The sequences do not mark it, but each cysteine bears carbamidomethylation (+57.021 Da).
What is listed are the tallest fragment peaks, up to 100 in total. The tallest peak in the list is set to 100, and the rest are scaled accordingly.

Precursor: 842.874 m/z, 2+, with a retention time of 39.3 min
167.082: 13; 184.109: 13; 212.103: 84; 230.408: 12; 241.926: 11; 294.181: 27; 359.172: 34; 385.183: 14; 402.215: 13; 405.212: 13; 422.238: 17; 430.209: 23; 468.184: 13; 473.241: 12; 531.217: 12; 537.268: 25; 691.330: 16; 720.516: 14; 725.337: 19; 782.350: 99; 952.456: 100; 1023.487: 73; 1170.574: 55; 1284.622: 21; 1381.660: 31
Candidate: GDMPNFAGLGGMDQFK [99%]
Modified residues: none
Elemental formula: C73H109N19O23S2
Share of listed intensity explained: 85%
Backbone bonds with an ion: 10 of 15
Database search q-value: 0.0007
Order not fixed by the main ion series: G1-M3, G8-L9, G11-M12, F15-K16
Interpreted peaks:
294.181: y2
422.238: y3
537.268: y4
725.337: y6
782.350: y7
952.456: y9
1023.487: y10
1170.574: y11
1284.622: y12
1381.660: y13
691.330: y13++
405.212: y3-NH3
184.109: int PN-CO
212.103: int PN
359.172: int PNF
430.209: int PNFA

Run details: BioID proximity labelling in gametocytes, streptavidin enrichment of biotinylated proteins, then LC-MS/MS proteomics. Conditions of this sample: organism: Plasmodium falciparum. Enzymatic digestion was performed using trypsin. Fragmentation | HCD.